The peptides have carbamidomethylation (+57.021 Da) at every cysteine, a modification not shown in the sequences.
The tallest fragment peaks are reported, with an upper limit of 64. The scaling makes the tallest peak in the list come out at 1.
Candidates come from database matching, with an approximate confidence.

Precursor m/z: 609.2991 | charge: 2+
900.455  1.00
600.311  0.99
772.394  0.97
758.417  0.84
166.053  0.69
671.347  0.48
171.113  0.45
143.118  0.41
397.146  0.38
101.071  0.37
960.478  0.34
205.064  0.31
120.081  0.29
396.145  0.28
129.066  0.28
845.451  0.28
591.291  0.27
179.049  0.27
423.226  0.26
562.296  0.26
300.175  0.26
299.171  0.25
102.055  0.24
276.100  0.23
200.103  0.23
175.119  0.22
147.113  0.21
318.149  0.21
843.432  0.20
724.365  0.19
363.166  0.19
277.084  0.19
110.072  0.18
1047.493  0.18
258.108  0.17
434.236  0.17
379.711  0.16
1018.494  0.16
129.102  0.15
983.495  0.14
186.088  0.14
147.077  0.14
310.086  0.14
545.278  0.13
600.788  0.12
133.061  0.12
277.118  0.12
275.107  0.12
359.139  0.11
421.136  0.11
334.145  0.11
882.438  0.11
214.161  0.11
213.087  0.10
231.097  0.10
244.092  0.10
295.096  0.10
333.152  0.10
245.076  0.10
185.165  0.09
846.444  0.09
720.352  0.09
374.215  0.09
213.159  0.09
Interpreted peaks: 101.071 immonium Q, 102.055 immonium E, 143.118 a(2), 171.113 b(2), 175.119 y(1), 276.100 int. M(ox)GA, 318.149 b(3), 374.215 y(3), 600.311 y(5), 600.788 parent-17^2, 671.347 y(6), 772.394 y(7), 843.432 y(8), 882.438 y(9)-18, 900.455 y(9), 983.495 y(10)-64, 1047.493 y(10)
Potential peptides: {"AVM(ox)GATAPEAQR": "very high"}
Chemical formula: C49H84N16O18S; Precursor error: -2.8 ppm; Bond coverage: 8 of 11; Observed mass: 1216.584 Da

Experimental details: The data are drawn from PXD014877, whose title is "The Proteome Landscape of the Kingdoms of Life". Experimental condition: organism: Gallus gallus; fraction: high-pH fraction 7. The digest was prepared with trypsin. Mass spectrometer: Q Exactive. Fragmentation method: HCD.